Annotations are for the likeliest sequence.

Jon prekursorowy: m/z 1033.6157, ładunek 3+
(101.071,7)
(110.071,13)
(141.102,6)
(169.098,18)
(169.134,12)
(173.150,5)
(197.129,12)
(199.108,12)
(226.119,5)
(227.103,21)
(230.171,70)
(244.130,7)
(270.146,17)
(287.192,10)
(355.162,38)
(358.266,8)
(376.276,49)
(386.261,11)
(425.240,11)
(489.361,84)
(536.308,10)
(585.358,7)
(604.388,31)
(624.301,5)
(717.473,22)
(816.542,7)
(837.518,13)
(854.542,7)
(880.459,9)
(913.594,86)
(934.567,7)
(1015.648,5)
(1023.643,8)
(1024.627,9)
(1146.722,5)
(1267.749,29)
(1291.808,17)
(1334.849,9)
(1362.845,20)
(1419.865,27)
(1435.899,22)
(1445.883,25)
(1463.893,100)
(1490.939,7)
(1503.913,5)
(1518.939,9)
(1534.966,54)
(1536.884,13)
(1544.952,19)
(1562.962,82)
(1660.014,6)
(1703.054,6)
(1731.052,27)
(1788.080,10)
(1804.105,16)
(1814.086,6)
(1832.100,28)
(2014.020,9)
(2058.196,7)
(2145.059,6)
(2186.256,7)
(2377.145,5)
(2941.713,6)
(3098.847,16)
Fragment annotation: 376.276: y(1), 489.361: y(2), 604.388: y(3), 717.473: y(4), 816.542: y(5), 913.594: y(6), 1267.749: y(9), 1536.884: y(12), 287.192: b(1), 386.261: b(2), 585.358: b(5), 854.542: b(7), 1291.808: b(11), 1362.845: b(12), 1463.893: b(13), 1562.962: b(14), 1660.014: b(15), 1731.052: b(16), 1832.100: b(17), 2058.196: b(19), 2186.256: b(20), 1023.643: y(7)-H2O, 1024.627: y(7)-NH3, 837.518: b(7)-NH3, 934.567: b(8)-NH3, 1146.722: b(10)-NH3, 1445.883: b(13)-H2O, 1544.952: b(14)-H2O, 1814.086: b(17)-H2O, 358.266: a(2), 1334.849: a(12), 1435.899: a(13), 1534.966: a(14), 1703.054: a(16), 1804.105: a(17), 3098.847: precursor, 141.102: internal-PA-CO, 169.098: internal-PA, 169.134: internal-VP-CO, 197.129: internal-VP, 199.108: internal-TP, 226.119: internal-QP, 227.103: internal-PE, 270.146: internal-PAT, 355.162: internal-PEQ, 425.240: internal-PVLD, 624.301: internal-PATPEQ, 101.071: imm(Q), 230.171: cleaved tag
Possible sequences:
- [TMT6plex]-GVAGALRPLVQATVPATPEQPVLDLK[TMT6plex]: 99%
Formula: C135[13C]8H242N34[15N]2O39 | Mass error: -0.5 ppm | Bonds covered: 18 of 25 | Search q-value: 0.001 | Observed mass: 3097.825 Da

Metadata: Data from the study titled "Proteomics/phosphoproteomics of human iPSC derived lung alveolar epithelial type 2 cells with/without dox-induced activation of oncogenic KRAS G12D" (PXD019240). The specimen is from Homo sapiens. Experimental condition: strain: iPSC line with NKX2-1 GFP and SFTPC tdTomato reporters; material: iPSC-derived alveolar epithelial type 2 cells; genotype: doxycycline-inducible KRAS G12D in AAVS1; extract: whole proteome; tmt mix: doxycycline vs vehicle. The digest was prepared with trypsin. Spectra were acquired on Q Exactive HF-X. Fragment peaks have been charge-reduced to 1+ wherever their charge could be determined.